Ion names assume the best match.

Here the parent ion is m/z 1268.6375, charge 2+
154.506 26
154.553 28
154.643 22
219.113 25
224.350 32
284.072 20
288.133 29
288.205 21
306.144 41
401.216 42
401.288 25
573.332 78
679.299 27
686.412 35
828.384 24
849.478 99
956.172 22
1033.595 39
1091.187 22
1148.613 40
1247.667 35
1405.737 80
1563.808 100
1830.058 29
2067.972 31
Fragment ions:
219.11: b(2)
288.13: b(3)-H2O
288.21: y(2)
306.14: b(3)
401.22: b(4)-H2O
401.29: y(3)
573.33: y(5)
679.30: b(6)-H2O
686.41: y(6)
849.48: y(7)
1033.60: y(9)
1148.61: y(10)
1247.67: y(11)
1405.74: y(13)
1563.81: y(15)
Proposed sequence: AFSIYDFEGTGTVDAIYLGDILR
P(correct): 90%
Modified residues: none
Elemental formula: C117H174N26O37
Monoisotopic mass: 2535.2533 Da
Explained intensity: 74%
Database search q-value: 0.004
Protein: Myosin light chain alkali (G8XWV3)
Observed mass: 2535.260 Da
Specificity: one end was not made by the enzyme
Residues the ladder does not order: A1-F2, I4-E8, G9-T10, G11-T12, A15-I16, G19-D20, L22-R23

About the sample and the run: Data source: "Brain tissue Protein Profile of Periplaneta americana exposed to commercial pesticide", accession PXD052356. The sample derives from Periplaneta americana. Proteome of brain tissue from American cockroaches killed by exposure to a commercial pesticide (Laxman Rekha) was profiled to identify proteins expressed under pesticide stress. A single pooled brain lysate from treated insects was analysed. Conditions of this sample: material: brain tissue; treatment: commercial pesticide (Laxman Rekha). Digest: trypsin. Measured on Q Exactive (HCD).